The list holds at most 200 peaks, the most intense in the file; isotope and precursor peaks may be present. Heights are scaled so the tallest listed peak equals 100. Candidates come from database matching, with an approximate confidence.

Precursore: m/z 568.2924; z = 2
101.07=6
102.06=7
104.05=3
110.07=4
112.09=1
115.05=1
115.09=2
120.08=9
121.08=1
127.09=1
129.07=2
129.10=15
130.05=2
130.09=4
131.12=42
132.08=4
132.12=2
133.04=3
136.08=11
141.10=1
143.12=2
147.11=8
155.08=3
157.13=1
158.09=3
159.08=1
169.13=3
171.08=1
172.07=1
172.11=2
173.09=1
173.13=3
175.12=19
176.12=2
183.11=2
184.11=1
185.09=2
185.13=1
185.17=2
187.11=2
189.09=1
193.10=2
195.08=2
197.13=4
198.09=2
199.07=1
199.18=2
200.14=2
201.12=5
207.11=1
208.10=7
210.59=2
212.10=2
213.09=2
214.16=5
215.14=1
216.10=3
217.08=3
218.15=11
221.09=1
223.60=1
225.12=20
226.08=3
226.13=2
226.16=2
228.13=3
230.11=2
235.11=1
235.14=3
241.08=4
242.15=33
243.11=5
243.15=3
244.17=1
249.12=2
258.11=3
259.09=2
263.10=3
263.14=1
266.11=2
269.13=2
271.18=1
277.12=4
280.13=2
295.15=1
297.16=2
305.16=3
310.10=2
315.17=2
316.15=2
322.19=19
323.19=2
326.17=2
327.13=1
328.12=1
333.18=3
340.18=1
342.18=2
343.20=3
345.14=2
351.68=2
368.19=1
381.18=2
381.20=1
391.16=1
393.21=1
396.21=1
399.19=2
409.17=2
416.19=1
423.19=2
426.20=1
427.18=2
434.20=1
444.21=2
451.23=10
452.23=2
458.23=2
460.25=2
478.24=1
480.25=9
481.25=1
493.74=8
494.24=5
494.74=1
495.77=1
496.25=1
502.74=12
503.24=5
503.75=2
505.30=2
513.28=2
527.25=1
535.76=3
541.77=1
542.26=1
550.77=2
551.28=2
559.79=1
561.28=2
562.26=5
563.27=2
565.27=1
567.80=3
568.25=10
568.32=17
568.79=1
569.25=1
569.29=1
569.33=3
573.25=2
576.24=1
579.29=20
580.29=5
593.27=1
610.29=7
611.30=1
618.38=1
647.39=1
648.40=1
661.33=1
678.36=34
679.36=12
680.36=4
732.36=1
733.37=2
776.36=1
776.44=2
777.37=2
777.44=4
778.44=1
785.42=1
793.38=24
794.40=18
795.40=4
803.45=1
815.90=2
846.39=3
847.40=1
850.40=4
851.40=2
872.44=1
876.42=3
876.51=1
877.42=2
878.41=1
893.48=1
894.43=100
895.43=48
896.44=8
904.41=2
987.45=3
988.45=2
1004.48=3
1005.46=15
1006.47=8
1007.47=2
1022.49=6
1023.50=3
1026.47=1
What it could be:
1. LQTDVQEFR (prob. 0.99)
Modifications: none; Molecular formula: C49H78N14O17; Matched intensity: 55%; Cleavages seen: 8 of 8; Precursor neutral mass: 1134.570 Da; Residues whose order the peaks leave open: none
Peak identities: imm Q 101.07 | imm E 102.06 | imm R-NH3 112.09 | imm F 120.08 | imm F M+1 121.08 | y1-NH3 158.09 | y1 175.12 | y1 M+1 176.12 | internal TD-CO 189.09 | internal TD-H2O 199.07 | internal VQ-CO 200.14 | internal QT-H2O 212.10 | a2 214.16 | internal TD 217.08 | b2-NH3 225.12 | b2-NH3 M+1 226.13 | internal VQ 228.13 | internal QT 230.11 | b2 242.15 | b2 M+1 243.15 | internal EF-CO 249.12 | internal QE 258.11 | internal EF 277.12 | y2-NH3 305.16 | internal TDV 316.15 | y2 322.19 | y2 M+1 323.19 | b3-NH3 326.17 | internal QTD-H2O 327.13 | b3 343.20 | internal QTD 345.14 | y3-NH3 434.20 | internal QTDV 444.21 | y3 451.23 | y3 M+1 452.23 | b4 458.23 | y8-H2O(2+) 502.74 | y8-H2O(2+) M+1 503.24 | y8-H2O(2+) M+2 503.75 | y4-H2O 561.28 | y4-NH3 562.26 | y4-NH3 M+1 563.27 | y4 579.29 | y4 M+1 580.29 | y5-NH3 661.33 | y5 678.36 | y5 M+1 679.36 | y5 M+2 680.36 | y6-NH3 776.36 | y6 793.38 | y7-H2O 876.42 | y7-H2O M+1 877.42 | y7 894.43 | y7 M+1 895.43 | y7 M+2 896.44 | y8-H2O 1004.48 | y8-NH3 1005.46 | y8-NH3 M+1 1006.47 | y8-NH3 M+2 1007.47 | y8 1022.49 | y8 M+1 1023.50

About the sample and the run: Sample: Actinia fragacea. Sample conditions: extract: SDT buffer protein extract, trypsin digest. The digesting enzyme was trypsin. Note that the data were acquired on Q Exactive HF with HCD fragmentation.